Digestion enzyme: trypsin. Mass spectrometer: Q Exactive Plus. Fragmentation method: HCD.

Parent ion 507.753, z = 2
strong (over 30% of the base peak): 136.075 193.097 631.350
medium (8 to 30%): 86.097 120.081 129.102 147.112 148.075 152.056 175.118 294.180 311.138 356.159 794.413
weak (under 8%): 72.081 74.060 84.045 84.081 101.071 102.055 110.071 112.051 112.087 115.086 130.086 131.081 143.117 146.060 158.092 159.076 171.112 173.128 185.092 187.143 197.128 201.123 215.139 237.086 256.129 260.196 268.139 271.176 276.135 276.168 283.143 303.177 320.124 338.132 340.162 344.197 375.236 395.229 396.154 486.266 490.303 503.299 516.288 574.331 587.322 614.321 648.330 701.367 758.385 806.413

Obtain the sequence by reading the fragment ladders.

From precursor m/z 507.753 and charge 2+, the neutral mass comes to 1013.491 Da.

y ions read from the C-terminal end; the starting point is water plus a proton (19.018):
y1 175.118: +156.100 = R
y3 375.236: +200.118 = a gap that may be L/I + S, or T + V (this step gives no order)
y4 503.299: +128.063 = Q
y5 574.331: +71.032 = A
y6 631.350: +57.019 = G
y7 794.413: +163.063 = Y
What remains between the final y ion and the whole peptide (MH+)? 220.09 = Y with the terminal +57.02

These steps get as far as [Carbamidomethyl]-YYGAQ<gap 200.118>R, leaving the gaps open.

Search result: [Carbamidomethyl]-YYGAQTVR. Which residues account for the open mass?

TV weighs 200.116, for the gap of 200.118.
Calculated mass 1013.493 Da; observed 1013.491 Da.

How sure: 85%
Peaks accounted for: y1 (175.118); y3 (375.236); y4 (503.299); y5 (574.331); y6 (631.350); y7 (794.413); y1-NH3 (158.092); y4-NH3 (486.266); y6-NH3 (614.321); a1 (193.097); a2 (356.159); internal-TV-CO (173.128); internal-TV (201.123); imm(V) (72.081); imm(T) (74.060); imm(Q-NH3) (84.045); imm(Q) (101.071); imm(R-NH3) (112.087); imm(Y) (136.075)